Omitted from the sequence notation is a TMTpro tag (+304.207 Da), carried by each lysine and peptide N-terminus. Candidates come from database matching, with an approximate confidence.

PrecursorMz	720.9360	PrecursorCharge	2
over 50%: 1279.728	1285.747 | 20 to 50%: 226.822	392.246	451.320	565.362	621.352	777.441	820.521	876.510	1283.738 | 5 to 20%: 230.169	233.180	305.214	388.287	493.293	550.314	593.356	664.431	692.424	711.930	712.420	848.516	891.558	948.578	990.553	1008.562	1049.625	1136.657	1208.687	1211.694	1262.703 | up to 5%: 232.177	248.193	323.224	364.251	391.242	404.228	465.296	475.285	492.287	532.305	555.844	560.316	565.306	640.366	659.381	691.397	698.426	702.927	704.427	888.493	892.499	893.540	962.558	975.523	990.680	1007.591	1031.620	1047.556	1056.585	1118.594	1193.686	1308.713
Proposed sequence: STGAVGVNK
Posterior probability: 99%
Mass error: -1.3 ppm
Share of listed intensity explained: 51%
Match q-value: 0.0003
From protein: Pkn protein (pkn, Q6MIK7)
Position in protein: 30-38
Observed mass: 1439.857 Da
Residues whose order the peaks leave open: V5-G6
Interpreted peaks: 451.32 [y1], 565.36 [y2], 664.43 [y3], 820.52 [y5], 891.56 [y6], 948.58 [y7], 1049.63 [y8], 392.25 [b1], 493.29 [b2], 550.31 [b3], 621.35 [b4], 777.44 [b6], 876.51 [b7], 990.55 [b8], 704.43 [y4-NH3], 1031.62 [y8-H2O], 475.29 [b2-H2O], 532.31 [b3-H2O], 364.25 [a1], 465.30 [a2], 593.36 [a4], 848.52 [a7], 962.56 [a8], 711.93 [parent-H2O++], 712.42 [parent-NH3++], 305.21 [tag ion]

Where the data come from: Sample organism: Bdellovibrio bacteriovorus HD100. The sample: strain: HD100 and K-12 MG1655; material: cell pellet; genotype: wild type; medium: Ca/HEPES buffer. Protease used: trypsin. Instrument for these spectra: Orbitrap Fusion Lumos.